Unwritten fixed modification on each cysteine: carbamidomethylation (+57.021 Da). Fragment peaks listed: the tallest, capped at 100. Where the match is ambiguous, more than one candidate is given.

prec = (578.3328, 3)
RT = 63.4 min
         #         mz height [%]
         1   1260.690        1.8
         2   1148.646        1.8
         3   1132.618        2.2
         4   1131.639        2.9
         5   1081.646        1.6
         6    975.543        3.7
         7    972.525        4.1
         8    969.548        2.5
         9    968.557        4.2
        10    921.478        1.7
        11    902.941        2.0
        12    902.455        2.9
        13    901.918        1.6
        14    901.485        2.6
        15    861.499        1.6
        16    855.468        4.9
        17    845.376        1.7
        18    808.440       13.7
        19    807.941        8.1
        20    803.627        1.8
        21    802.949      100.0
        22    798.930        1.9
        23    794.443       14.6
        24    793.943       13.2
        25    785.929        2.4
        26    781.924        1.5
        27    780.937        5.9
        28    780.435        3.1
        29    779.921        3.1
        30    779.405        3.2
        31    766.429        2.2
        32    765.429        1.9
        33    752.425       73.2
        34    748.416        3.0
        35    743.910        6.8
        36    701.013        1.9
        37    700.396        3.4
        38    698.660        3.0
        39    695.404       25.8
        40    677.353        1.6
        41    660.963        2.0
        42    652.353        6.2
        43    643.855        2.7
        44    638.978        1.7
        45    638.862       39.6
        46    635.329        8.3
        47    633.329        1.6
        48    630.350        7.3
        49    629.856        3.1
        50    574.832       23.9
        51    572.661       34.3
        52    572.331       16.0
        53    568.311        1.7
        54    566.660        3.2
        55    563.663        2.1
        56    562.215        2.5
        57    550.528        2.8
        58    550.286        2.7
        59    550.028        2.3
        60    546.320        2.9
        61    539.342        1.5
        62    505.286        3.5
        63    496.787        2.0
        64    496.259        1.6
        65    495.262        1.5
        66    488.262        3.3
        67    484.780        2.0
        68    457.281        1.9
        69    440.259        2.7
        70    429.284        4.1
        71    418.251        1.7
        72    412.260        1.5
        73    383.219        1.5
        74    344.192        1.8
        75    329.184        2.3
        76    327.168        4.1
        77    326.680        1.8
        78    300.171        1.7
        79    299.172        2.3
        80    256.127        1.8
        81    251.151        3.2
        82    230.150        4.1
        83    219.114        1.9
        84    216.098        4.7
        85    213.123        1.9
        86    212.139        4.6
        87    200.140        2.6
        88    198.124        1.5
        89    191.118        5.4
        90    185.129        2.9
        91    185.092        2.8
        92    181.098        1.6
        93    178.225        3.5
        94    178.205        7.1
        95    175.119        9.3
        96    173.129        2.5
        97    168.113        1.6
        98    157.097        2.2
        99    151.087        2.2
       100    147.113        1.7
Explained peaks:
- 175.119: y1
- 418.251: y3
- 505.286: y4
- 652.353: y5
- 326.680: y5²⁺
- 765.429: y6
- 383.219: y6²⁺
- 496.787: y8²⁺
- 546.320: y9²⁺
- 1148.646: y10
- 574.832: y10²⁺
- 638.862: y11²⁺
- 695.404: y12²⁺
- 752.425: y13²⁺
- 802.949: y14²⁺
- 230.150: b2
- 344.192: b3
- 457.281: b4
- 855.468: b8
- 968.557: b9
- 484.780: b9²⁺
- 1081.646: b10
- 488.262: y4-NH3
- 635.329: y5-NH3
- 748.416: y6-NH3
- 861.499: y7-NH3
- 975.543: y8-NH3
- 1131.639: y10-NH3
- 629.856: y11-H2O²⁺
- 630.350: y11-NH3²⁺
- 743.910: y13-NH3²⁺
- 793.943: y14-H2O²⁺
- 794.443: y14-NH3²⁺
- 212.139: b2-H2O
- 213.123: b2-NH3
- 327.168: b3-NH3
- 568.311: b5-NH3
- 429.284: a4
- 572.331: p-H2O³⁺
- 572.661: p-NH3³⁺
- 157.097: internal GV
- 216.098: internal TN
- 299.172: internal IQG
- 329.184: internal TNI
Peptide matches:
- KTNIQGVNLLFSSRR (prob. 99%)
Theoretical neutral mass: 1731.9744 Da
Error: +1.3 ppm
Share of listed intensity explained: 75%
Bond coverage: 13 of 14
Neutral mass: 1731.977 Da

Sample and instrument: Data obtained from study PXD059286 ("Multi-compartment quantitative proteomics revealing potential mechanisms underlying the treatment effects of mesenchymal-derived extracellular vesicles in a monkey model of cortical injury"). Sample: Macaca mulatta. Aged female rhesus monkeys received a cortical injury to the hand area of primary motor cortex and were given intravenous vehicle (PBS) or mesenchymal stromal cell-derived extracellular vesicles; brain tissue, CSF and plasma proteomes were profiled over time. These runs are depleted plasma collected 14 days after injury, before the second infusion, from six monkeys. Sample conditions: material: depleted plasma; health: cortical injury of primary motor cortex; time: 14 days after injury (before second infusion). The digestion used trypsin. Acquisition details: instrument Orbitrap Fusion Lumos, fragmentation HCD.